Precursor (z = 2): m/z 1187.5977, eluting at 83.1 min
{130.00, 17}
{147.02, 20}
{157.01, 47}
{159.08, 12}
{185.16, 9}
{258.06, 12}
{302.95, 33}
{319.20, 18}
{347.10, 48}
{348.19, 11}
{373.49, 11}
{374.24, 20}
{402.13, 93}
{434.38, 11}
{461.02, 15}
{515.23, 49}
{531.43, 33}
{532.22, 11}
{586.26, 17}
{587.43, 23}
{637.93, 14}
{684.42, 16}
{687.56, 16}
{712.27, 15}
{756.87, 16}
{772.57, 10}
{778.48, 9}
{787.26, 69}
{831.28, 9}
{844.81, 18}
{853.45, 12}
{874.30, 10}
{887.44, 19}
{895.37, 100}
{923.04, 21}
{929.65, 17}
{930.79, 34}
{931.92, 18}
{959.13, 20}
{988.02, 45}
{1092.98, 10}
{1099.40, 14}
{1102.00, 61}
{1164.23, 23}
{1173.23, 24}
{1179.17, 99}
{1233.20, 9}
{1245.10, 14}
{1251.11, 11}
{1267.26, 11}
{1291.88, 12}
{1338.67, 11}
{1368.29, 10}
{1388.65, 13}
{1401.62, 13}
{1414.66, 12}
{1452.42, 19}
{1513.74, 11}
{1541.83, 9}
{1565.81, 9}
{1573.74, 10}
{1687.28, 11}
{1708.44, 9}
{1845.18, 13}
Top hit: (ac)-MEVLATDTASQQERLQAIAEK
Confidence: 99%
Calculated mass: 2373.1846 Da
Backbone bonds with an ion: 9 of 20
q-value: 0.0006
Order not shown by the fragments: M1-E2, T6-D7, T8-R14, L15-Q16, A17-I18, A19-E20
Identified fragments: y1-NH3 = 130.00, y1 = 147.02, y2-H2O = 258.06, b2 = 302.95, y3 = 347.10, a3 = 374.24, b3 = 402.13, b4 = 515.23, y5 = 531.43, b5 = 586.26, y7 = 772.57, y14++ = 787.26, y16++ = 895.37, y17++ = 930.79

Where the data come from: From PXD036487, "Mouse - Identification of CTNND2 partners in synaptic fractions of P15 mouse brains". Organism of origin: Mus musculus. Experimental condition: strain: Swiss; material: brain synaptic membrane fraction; time: postnatal day 15. The protease used was trypsin. Acquisition: HCD on Orbitrap Fusion. MS2 resolution: low (0.5 m/z tolerance).